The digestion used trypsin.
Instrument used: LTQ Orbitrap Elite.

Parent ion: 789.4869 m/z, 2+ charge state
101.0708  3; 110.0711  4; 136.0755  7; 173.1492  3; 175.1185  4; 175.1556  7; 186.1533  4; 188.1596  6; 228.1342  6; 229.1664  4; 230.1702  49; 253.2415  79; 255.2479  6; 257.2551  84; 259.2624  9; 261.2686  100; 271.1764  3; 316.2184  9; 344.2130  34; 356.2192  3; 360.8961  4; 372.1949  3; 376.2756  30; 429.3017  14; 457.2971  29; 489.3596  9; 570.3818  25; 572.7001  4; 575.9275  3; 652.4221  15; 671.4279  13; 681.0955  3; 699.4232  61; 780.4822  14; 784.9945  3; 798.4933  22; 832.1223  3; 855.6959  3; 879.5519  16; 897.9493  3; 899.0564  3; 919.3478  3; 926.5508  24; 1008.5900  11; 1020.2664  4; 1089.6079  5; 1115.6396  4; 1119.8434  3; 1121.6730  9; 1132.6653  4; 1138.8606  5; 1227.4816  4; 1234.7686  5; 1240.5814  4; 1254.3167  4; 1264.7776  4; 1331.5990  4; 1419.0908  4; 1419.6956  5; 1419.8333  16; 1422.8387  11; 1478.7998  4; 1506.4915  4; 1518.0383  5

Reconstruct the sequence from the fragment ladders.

At charge 2+, a precursor m/z of 789.4869 gives a neutral mass of 1576.959 Da.

y-ion ladder, read starting at the C-terminus, from H2O plus a proton (19.018):
y1 376.2756: +357.2578 = K(+229.16)
y2 489.3596: +113.0840 = L/I
y3 652.4221: +163.0625 = Y
y4 780.4822: +128.0601 = Q
y5 879.5519: +99.0697 = V
y6 1008.5900: +129.0381 = E
y7 1121.6730: +113.0830 = L/I
y8 1234.7686: +113.0956 = L/I
Taking the last y ion from MH+ leaves 343.20 = N with the terminal +229.16

With a proton (1.007) as the starting point, the b ladder from the N-terminus reads:
b1 344.2130: +343.2057 = N with the terminal +229.16
b2 457.2971: +113.0841 = L/I
b3 570.3818: +113.0847 = L/I
b4 699.4232: +129.0414 = E
b5 798.4933: +99.0701 = V
b6 926.5508: +128.0575 = Q
b7 1089.6079: +163.0571 = Y
The gap from the last b ion to the whole peptide (MH+, less water) is 470.35, which corresponds to possibly K(+229.16) + L/I (order not shown)

The peptide that matches is [TMT6plex]-NLLEVQYLK[TMT6plex], with a calculated mass of 1576.959 Da. The masses do not tell L from I, so that choice is not read from the ladders.

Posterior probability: 99%
What each peak is: 376.2756 y1 | 489.3596 y2 | 652.4221 y3 | 780.4822 y4 | 879.5519 y5 | 1008.5900 y6 | 1121.6730 y7 | 1234.7686 y8 | 344.2130 b1 | 457.2971 b2 | 570.3818 b3 | 699.4232 b4 | 798.4933 b5 | 926.5508 b6 | 1089.6079 b7 | 316.2184 a1 | 429.3017 a2 | 671.4279 a4 | 356.2192 internal LLE | 101.0708 immonium Q | 136.0755 immonium Y | 230.1702 intact tag